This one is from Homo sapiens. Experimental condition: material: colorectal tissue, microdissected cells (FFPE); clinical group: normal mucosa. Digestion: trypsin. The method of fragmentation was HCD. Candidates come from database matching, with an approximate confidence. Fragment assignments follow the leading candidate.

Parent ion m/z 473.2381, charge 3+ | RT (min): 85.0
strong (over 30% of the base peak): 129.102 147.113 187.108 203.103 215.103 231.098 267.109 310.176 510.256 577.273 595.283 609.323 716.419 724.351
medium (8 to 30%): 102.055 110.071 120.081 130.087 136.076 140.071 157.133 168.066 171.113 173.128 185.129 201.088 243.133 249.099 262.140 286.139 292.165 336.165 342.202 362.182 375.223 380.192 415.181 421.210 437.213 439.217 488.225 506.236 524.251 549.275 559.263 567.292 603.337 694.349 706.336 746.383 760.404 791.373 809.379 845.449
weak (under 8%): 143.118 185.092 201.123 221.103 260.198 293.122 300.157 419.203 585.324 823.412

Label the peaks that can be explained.
y1 +K (147.113), y2 +Y (310.176), y3 +E (439.217), y4 +A (510.256), y5 +V (609.323), y6 +D (724.351), y7 +V (823.412), b2 +EH (267.109), b3 +L (380.192), b4 +G (437.213), b5 +S (524.251), b6 +A (595.283), b7 +V (694.349), b8 +D (809.379), y1-H2O (129.102), y1-NH3 (130.087), y2-H2O (292.165), y3-H2O (421.210), y6-H2O (706.336), y11-H2O²⁺ (567.292), b2-H2O (249.099), b3-H2O (362.182), b4-H2O (419.203), b5-H2O (506.236), b6-H2O (577.273), b8-H2O (791.373), a1 (102.055), LG-CO internal (143.118), LG internal (171.113), VD-CO internal (187.108), AE internal (201.088), VD internal (215.103), AVD internal (286.139), VAE internal (300.157), DVAE internal (415.181), Imm-H (110.071), Imm-Y (136.076)

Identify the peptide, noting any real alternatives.
* EHLGSAVDVAEYK	very high

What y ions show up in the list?
y1, y2, y3, y4, y5, y6 and y7.

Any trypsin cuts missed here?
Zero missed sites.

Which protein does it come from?
DNA-binding protein SATB2 (SATB2, Q9UPW6), residues 678 to 690.

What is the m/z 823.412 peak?
For m/z 823.412, the assignment is y7: the last 7 residues (VDVAEYK), charge 1+.